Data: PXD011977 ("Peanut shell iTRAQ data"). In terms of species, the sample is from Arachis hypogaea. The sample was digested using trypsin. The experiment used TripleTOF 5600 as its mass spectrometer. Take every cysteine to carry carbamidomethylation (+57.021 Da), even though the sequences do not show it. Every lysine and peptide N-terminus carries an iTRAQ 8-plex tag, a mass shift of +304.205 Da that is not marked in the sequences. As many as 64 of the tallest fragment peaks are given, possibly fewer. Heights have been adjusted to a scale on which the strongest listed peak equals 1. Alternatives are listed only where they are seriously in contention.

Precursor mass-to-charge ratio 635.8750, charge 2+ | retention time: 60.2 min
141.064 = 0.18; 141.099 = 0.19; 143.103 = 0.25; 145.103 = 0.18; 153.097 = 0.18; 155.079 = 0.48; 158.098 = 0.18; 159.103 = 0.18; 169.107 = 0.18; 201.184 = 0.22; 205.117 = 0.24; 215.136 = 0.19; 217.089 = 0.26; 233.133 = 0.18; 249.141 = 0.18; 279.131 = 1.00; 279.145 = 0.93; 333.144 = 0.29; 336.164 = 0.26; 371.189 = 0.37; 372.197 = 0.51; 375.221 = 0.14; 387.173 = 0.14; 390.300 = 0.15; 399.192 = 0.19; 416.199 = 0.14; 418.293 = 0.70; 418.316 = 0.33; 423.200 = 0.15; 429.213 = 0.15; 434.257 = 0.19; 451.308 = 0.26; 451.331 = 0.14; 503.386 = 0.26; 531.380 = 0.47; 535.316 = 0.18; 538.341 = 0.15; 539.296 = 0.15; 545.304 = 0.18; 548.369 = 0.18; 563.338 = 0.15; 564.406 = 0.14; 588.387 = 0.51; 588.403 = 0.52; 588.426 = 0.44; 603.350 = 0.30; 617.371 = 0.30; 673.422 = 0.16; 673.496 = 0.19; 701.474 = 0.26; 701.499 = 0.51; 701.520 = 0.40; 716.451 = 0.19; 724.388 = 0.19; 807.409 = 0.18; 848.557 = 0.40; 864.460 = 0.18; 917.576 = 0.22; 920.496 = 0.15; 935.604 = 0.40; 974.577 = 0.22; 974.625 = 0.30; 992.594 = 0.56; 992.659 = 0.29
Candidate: LLGLFSGPY
Confidence: near certain
Modified residues: only the fixed ones
Explained intensity: 28%
Precursor neutral mass: 1269.735 Da
Specificity: one end was not made by the enzyme
Explained peaks:
  279.131 y2+
  390.300 a1+
  418.293 b1+
  503.386 a2+
  531.380 b2+
  588.403 b3+
  701.474 b4+
  848.557 b5+
  917.576 b6-H2O+
  935.604 b6+
  974.577 b7-H2O+
  992.594 b7+